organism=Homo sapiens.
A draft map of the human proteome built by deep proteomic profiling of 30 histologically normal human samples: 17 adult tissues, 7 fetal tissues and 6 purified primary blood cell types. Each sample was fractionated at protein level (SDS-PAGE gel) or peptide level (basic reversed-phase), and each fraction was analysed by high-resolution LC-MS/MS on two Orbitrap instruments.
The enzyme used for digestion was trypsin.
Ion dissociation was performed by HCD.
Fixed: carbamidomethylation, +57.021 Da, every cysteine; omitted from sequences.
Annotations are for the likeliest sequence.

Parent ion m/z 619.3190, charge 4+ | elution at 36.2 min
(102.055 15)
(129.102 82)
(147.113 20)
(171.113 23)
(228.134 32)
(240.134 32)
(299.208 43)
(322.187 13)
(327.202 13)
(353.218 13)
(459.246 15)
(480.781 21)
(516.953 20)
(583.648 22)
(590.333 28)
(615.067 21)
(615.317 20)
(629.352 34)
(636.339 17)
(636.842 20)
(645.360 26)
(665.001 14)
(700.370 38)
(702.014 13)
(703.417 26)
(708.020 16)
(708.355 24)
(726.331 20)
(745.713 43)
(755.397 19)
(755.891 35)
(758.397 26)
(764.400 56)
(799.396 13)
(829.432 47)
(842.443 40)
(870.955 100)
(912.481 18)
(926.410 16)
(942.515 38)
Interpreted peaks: y1 (147.113) | y5 (590.333) | y6 (703.417) | y8++ (480.781) | y11++ (645.360) | y13+++ (516.953) | y15+++ (583.648) | y17+++ (665.001) | y18+++ (708.020) | y19+++ (745.713) | b2 (240.134) | b3 (353.218) | b6 (726.331) | b8 (926.410) | y1-H2O (129.102) | y11-NH3++ (636.842) | p-NH3++++ (615.067) | int(KIG) (299.208) | immonium E (102.055) | p-NH3++++ isotope (615.317) | y18+++ isotope (708.355)
Leading candidate: [-17.0265]-QKLEEDAEMKSLEEKIGCLLK, 0.99
PTMs: cyclisation to pyroglutamate on the N-terminus | Molecular formula: C106H180N26O37S2 | Theoretical neutral mass: 2473.2444 Da | Precursor error: +1.0 ppm | Share of listed intensity explained: 48% | Backbone bonds with an ion: 10 of 20 | Protein: Lupus La protein (SSB, P05455) | Residues: 215-235